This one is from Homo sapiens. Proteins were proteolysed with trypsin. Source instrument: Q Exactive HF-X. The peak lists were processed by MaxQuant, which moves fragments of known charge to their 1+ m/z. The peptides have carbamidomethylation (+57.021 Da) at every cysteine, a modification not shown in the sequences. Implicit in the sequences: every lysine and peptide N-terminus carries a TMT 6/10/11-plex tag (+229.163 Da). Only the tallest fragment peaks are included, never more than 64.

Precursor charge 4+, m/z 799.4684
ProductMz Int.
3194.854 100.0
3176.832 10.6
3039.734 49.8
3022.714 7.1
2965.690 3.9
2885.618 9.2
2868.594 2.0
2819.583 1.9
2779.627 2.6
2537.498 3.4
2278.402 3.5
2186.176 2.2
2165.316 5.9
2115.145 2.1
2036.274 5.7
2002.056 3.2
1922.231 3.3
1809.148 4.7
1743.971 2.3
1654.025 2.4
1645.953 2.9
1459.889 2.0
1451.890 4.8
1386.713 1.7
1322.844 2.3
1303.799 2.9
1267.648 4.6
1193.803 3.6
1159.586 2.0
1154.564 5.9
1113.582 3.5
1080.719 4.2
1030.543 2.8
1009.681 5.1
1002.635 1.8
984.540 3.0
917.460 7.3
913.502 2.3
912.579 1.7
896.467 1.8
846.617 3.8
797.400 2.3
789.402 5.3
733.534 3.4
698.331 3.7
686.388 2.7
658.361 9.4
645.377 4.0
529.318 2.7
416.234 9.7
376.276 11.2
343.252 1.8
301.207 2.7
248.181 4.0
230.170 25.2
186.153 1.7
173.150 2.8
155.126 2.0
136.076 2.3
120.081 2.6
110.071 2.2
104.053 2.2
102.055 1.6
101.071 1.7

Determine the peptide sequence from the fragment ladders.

The precursor ion (m/z 799.4684, charge 4+) has a neutral mass of 3193.844 Da.

y ions: C-terminus first, starting mass water plus a proton (19.018):
y1 376.276: +357.258 = K(+229.16)
y2 733.534: +357.258 = K(+229.16)
y3 846.617: +113.083 = L/I
y4 1009.681: +163.064 = Y
y5 1080.719: +71.038 = A
y6 1193.803: +113.084 = L/I
y7 1322.844: +129.041 = E
y8 1451.890: +129.046 = E
y9 1809.148: +357.258 = K(+229.16)
y10 1922.231: +113.083 = L/I
y11 2036.274: +114.043 = N
y12 2165.316: +129.042 = E
y13 2278.402: +113.086 = L/I
y15 2537.498: +259.096 = perhaps C(+57.02) + V, or M + Q (order unknown)
y17 2779.627: +242.129 = perhaps E + L/I (order unknown)
From the last y ion to the intact peptide (MH+): 415.22 = perhaps W, or A + D, or E + G, after taking off the terminal +229.16 (order unknown)

The b-ion series, read from the N-terminus, with a start of 1.007 (one proton):
b1 301.207: +300.200 = A with the terminal +229.16
b2 416.234: +115.027 = D
b3 529.318: +113.084 = L/I
b4 658.361: +129.043 = E
b5 789.402: +131.041 = M
b6 917.460: +128.058 = Q
b7 1030.543: +113.083 = L/I
b8 1159.586: +129.043 = E
b10 1386.713: +227.127 = perhaps A + R, or L/I + N, or Q + V (order unknown)
b11 1743.971: +357.258 = K(+229.16)
b13 2002.056: +258.085 = a gap consistent with E + E
b14 2115.145: +113.089 = L/I
b15 2186.176: +71.031 = A
b(n) 2819.583: +633.407 = residues left unassigned
Between the last b ion and the whole peptide (MH+ - H2O): 357.26 = K(+229.16)

This spectrum was matched to ADLEMQIENLKEELAYLKK, which has a computed mass of 3193.844 Da. Note that the steps do not separate L from I.

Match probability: 99%
Identified fragments:
376.276 → y1
733.534 → y2
846.617 → y3
1009.681 → y4
1080.719 → y5
1193.803 → y6
1322.844 → y7
1451.890 → y8
1809.148 → y9
1922.231 → y10
2036.274 → y11
2165.316 → y12
2278.402 → y13
2537.498 → y15
2779.627 → y17
301.207 → b1
416.234 → b2
529.318 → b3
658.361 → b4
789.402 → b5
917.460 → b6
1030.543 → b7
1159.586 → b8
1386.713 → b10
1743.971 → b11
2002.056 → b13
2115.145 → b14
2186.176 → b15
2819.583 → b18
3194.854 → prec
101.071 → imm(Q)
102.055 → imm(E)
104.053 → imm(M)
136.076 → imm(Y)
230.170 → whole tag